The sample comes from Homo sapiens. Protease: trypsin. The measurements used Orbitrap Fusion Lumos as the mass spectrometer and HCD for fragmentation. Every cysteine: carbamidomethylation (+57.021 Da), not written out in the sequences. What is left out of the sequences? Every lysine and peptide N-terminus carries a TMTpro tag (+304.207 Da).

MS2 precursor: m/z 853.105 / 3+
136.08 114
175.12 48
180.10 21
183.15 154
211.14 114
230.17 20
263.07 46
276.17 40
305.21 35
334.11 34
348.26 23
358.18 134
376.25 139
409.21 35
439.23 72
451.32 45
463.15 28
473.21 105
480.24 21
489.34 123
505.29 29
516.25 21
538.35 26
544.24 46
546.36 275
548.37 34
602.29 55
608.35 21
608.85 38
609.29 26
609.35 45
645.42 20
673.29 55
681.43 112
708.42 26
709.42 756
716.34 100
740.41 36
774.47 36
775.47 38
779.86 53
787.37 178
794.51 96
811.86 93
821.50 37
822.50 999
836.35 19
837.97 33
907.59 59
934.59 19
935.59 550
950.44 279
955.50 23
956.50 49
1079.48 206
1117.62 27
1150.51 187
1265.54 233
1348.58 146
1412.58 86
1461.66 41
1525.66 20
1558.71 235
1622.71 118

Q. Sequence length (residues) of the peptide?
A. The peptide has 19 residues.

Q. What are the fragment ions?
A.
175.12: y1
276.17: y2
439.23: y3
602.29: y4
716.34: y5
787.37: y6
950.44: y7
1079.48: y8
1150.51: y9
1265.54: y10
1412.58: y11
1525.66: y12
1622.71: y13
811.86: y13++
376.25: b1
489.34: b2
546.36: b3
709.42: b4
822.50: b5
935.59: b6
1348.58: y11-CH4SO
1461.66: y12-CH4SO
1558.71: y13-CH4SO
779.86: y13-CH4SO++
348.26: a1
681.43: a4
794.51: a5
907.59: a6
183.15: int IP-CO
211.14: int IP
263.07: int M(+15.99)D
334.11: int M(+15.99)DA
358.18: int PLM(+15.99)
463.15: int M(+15.99)DAE
473.21: int PLM(+15.99)D
544.24: int PLM(+15.99)DA
673.29: int PLM(+15.99)DAE
136.08: imm Y
305.21: tag ion

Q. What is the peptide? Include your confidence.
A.
#1 AIGYLIPLM(+15.99)DAEYANYYTR | 0.99
Apparently also in the isolation window: LQVELDNVTGLLSQSDSK/3 at m/z 852.15, with y1 451.32, y2 538.35, b3 645.42, y4 740.41, b4 774.47, y6 955.50